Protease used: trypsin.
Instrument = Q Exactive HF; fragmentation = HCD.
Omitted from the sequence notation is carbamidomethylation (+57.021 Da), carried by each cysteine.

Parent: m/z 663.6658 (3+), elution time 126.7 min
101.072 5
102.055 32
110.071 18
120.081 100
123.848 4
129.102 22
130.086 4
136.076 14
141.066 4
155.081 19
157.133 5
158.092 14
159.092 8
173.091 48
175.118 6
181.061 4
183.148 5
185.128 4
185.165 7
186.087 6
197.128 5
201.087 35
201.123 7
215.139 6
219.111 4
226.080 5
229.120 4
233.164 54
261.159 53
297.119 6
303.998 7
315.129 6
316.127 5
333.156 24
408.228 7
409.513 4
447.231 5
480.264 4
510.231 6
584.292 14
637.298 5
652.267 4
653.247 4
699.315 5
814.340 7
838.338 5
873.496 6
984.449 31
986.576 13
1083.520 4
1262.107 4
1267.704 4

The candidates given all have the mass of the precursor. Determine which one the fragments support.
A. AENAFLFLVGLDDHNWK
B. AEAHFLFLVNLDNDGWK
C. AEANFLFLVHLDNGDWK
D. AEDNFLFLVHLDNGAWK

Best fit: A

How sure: near certain, 99%
Peak annotations:
mz,ion
120.081,imm F
233.164,internal FL-CO
261.159,internal FL
173.091,a2
201.087,b2
102.055,imm E
984.449,y8
333.156,internal NAF
129.102,y1-H2O
110.071,imm H
158.092,internal NA-CO
584.292,y4
159.092,imm W
201.123,internal LD-CO
814.340,y6
408.228,internal FLF
315.129,b3
186.087,internal NA
297.119,b3-H2O
447.231,y3
699.315,y5
219.111,internal AF
1083.520,y9
130.086,y1-NH3
229.120,internal LD